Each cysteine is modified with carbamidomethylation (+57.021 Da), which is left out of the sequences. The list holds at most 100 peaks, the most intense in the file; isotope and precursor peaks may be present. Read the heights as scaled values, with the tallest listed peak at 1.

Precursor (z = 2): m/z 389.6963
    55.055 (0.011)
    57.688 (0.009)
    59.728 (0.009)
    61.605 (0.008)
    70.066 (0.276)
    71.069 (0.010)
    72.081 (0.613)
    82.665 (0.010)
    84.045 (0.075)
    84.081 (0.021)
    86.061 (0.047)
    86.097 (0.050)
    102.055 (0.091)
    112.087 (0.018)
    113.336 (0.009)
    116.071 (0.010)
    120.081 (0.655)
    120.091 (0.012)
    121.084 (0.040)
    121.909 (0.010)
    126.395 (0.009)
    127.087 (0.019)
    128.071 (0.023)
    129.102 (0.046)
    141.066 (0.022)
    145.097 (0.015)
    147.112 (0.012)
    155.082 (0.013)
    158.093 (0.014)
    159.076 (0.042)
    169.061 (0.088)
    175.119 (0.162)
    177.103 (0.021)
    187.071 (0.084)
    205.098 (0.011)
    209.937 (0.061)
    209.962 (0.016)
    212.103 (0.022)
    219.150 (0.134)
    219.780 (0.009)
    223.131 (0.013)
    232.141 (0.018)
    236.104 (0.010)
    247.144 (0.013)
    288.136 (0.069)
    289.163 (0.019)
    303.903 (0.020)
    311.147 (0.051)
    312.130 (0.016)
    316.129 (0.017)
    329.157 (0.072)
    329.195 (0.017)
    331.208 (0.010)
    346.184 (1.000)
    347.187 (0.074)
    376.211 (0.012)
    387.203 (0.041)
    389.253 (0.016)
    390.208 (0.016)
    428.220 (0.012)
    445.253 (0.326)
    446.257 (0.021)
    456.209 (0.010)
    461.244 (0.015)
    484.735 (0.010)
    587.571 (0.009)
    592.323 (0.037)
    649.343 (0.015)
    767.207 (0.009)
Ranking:
1. EGFVGNR (secure, 99%)
PTMs: none
Error: +1.4 ppm
Matched intensity: 77%
Cleavages seen: 6 of 6
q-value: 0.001
Protein match: Laminin subunit gamma-1 (Lamc1, P02468)
Residues: 1003-1009
Organism: Mus musculus
Precursor neutral mass: 777.378 Da
Order taken from the database: none
What each peak is:
72.081  immonium V
84.045  immonium E-H2O
102.055  a1
112.087  immonium R-NH3
120.081  immonium F
121.084  immonium F isotope
158.093  y1-NH3
159.076  a2
169.061  b2-H2O
175.119  y1
177.103  int. GF-CO
187.071  b2
205.098  int. GF
219.150  int. FV-CO
223.131  y4^2+
247.144  int. FV
289.163  y2
316.129  b3-H2O
329.157  y3-NH3
346.184  y3
347.187  y3 isotope
445.253  y4
446.257  y4 isotope
592.323  y5
649.343  y6

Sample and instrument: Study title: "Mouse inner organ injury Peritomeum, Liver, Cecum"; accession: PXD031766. The sample originates from Mus musculus. Conditions of this sample: strain: C57BL/6J; genotype: wild type; material: peritoneum; site: distant wound; treatment: surface matrix labeling with NHS-biotin and distant injury; time: 24 hours post injury; extract: streptavidin pulldown of biotin-labeled matrix. Digest: trypsin. Peptides were fragmented with HCD and the spectra were recorded on Q Exactive HF.